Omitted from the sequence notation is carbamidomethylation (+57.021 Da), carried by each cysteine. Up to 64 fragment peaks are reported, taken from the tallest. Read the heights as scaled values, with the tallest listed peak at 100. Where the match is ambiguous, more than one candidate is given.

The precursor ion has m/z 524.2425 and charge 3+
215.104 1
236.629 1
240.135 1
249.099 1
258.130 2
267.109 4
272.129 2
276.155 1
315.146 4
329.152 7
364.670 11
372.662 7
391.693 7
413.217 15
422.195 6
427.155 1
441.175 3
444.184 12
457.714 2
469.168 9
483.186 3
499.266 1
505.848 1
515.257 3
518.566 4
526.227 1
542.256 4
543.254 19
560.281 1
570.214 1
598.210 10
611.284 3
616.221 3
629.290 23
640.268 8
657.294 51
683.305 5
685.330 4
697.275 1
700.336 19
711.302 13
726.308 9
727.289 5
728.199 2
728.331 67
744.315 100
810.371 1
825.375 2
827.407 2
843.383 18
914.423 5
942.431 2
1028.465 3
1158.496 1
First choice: [+43.0058]-DREVNAVDSEHEK
Match probability: 99%
Theoretical neutral mass: 1569.7019 Da
Share of listed intensity explained: 90%
Bond coverage: 9 of 12
Source protein: Insulin-degrading enzyme (IDE, P14735)
Organism: Homo sapiens
Residues the ladder does not order: D1-E3, E12-K13
Matched peaks:
215.104 1 internal-VD
236.629 1 unassigned
240.135 1 unassigned
249.099 1 internal-EH-H2O
258.130 2 unassigned
267.109 4 internal-EH
272.129 2 b4++
276.155 1 y2
315.146 4 unassigned
329.152 7 b5++
364.670 11 b6++
372.662 7 y6++
391.693 7 unassigned
413.217 15 y3
422.195 6 y7++
427.155 1 b3-NH3
441.175 3 unassigned
444.184 12 b3
457.714 2 y8++
469.168 9 internal-DSEH
483.186 3 internal-SEHE
499.266 1 internal-REVN
505.848 1 unassigned
515.257 3 a4
518.566 4 p-NH3+++
526.227 1 b4-NH3
542.256 4 y4
543.254 19 b4
560.281 1 unassigned
570.214 1 unassigned
598.210 10 unassigned
611.284 3 y5-H2O
616.221 3 unassigned
629.290 23 y5
640.268 8 b5-NH3
657.294 51 b5
683.305 5 unassigned
685.330 4 unassigned
697.275 1 unassigned
700.336 19 a6
711.302 13 b6-NH3
726.308 9 y6-H2O
727.289 5 y6-NH3
728.199 2 unassigned
728.331 67 b6
744.315 100 y6
810.371 1 b7-NH3
825.375 2 y7-H2O
827.407 2 b7
843.383 18 y7
914.423 5 y8
942.431 2 b8
1028.465 3 y9
1158.496 1 b10

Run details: The sample under study is from Homo sapiens. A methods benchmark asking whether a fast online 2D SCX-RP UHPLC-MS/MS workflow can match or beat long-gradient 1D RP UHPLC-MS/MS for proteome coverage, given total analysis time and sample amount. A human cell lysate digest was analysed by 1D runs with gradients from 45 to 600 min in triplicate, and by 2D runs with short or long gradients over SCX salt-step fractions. The sample: run type: fraction series; material: cell lysate tryptic digest; method: 2D SCX-RP UHPLC-MS/MS, short gradients; fraction: SCX 20 mM salt step. Digestion of the proteins employed trypsin. Ions fragmented via HCD.